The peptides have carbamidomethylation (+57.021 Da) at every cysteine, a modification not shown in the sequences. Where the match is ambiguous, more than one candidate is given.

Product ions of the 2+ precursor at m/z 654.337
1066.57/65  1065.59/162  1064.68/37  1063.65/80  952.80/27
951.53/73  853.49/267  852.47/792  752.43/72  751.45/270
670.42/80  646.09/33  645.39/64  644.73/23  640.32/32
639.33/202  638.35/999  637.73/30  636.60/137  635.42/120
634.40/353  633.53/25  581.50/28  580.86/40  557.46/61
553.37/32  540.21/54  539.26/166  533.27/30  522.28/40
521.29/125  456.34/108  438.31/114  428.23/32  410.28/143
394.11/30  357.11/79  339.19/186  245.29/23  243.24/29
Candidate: EINVTLPFSCK
Estimated confidence: near certain, 99%
Next best: none found
Intensity explained: 76% | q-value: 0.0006 | From protein: Glycosidase (HNR31_001639, A0A7W0BYE4) | Position in protein: 542-552 | Organism: Thermaerobacillus caldiproteolyticus | Neutral mass: 1306.659 Da | Stretches of unproven order: E1-I2, P7-F8, S9-K11
Fragment annotation:
y5	638.35
y7	852.47
y6	751.45
y7 isotope	853.49
y5 isotope	639.33
b3-H2O	339.19
b5-H2O	539.26
y9	1065.59
b4-H2O	438.31
b4	456.34
b6	670.42
b3	357.11
y8	951.53
y6 isotope	752.43
y9 isotope	1066.57
precursor-H2O++	645.39
b5	557.46
b5-H2O isotope	540.21
y10-H2O++	580.86
a4	428.23
y3	394.11
y9++	533.27
b2	243.24

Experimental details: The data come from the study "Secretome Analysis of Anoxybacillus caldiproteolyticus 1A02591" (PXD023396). The sample under study is from Thermaerobacillus caldiproteolyticus. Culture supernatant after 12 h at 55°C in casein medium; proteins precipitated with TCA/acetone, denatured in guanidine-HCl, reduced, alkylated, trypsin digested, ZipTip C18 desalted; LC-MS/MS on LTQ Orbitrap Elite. Conditions of this sample: strain: 1A02591; material: culture supernatant (secretome); medium: casein medium (0.3% casein, 0.2% yeast extract, artificial seawater, pH 7.5); time: 12 h growth at 55°C; extract: TCA/acetone precipitated proteins, trypsin digest; genome: JAEILW000000000. Proteins were subjected to digestion with trypsin. The measurements used LTQ Orbitrap Elite as the mass spectrometer and CID for fragmentation. Low-resolution MS/MS; allow 0.5 m/z on fragment masses.